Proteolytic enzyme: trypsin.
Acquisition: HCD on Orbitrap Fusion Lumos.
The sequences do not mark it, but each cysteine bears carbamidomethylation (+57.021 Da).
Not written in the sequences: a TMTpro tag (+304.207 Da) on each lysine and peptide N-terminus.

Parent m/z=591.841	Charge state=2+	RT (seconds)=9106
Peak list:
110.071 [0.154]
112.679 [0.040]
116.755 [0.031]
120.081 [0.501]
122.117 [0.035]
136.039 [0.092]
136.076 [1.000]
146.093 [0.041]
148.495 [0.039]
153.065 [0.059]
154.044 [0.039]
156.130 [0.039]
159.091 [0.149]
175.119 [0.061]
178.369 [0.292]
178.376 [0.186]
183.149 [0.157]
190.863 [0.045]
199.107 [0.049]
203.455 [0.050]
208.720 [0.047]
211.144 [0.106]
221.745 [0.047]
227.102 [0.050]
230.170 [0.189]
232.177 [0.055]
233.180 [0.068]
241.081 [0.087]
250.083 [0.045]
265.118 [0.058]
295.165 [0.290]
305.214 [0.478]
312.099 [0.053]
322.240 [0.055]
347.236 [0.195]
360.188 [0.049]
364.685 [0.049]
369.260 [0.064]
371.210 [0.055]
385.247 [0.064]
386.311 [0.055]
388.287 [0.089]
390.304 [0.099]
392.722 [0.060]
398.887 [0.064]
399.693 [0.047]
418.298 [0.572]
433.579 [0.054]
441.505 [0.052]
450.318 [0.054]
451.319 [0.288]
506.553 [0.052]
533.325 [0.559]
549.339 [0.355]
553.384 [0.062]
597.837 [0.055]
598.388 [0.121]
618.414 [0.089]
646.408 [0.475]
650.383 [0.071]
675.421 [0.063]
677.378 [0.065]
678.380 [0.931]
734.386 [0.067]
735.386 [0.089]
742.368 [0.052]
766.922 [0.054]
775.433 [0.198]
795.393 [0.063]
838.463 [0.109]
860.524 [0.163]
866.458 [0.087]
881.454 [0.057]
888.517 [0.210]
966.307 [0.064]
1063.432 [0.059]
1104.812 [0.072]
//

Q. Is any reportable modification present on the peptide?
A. No, none to report.

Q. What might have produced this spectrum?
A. LMEPIYL [90%]

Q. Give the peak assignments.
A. 136.076 [Imm-Y]; 295.165 [y2]; 305.214 [whole tag]; 390.304 [a1]; 418.298 [b1]; 549.339 [b2]; 650.383 [a3]; 678.380 [b3]; 775.433 [b4]; 860.524 [a5]; 888.517 [b5]

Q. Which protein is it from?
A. Elongation factor 2 (Eef2, P58252), residues 740 to 746.

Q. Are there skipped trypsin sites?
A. No missed sites.

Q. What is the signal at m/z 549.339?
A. The identity of the m/z 549.339 peak is b2: the first 2 residues (LM), charge 1+.

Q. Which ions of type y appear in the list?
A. y2.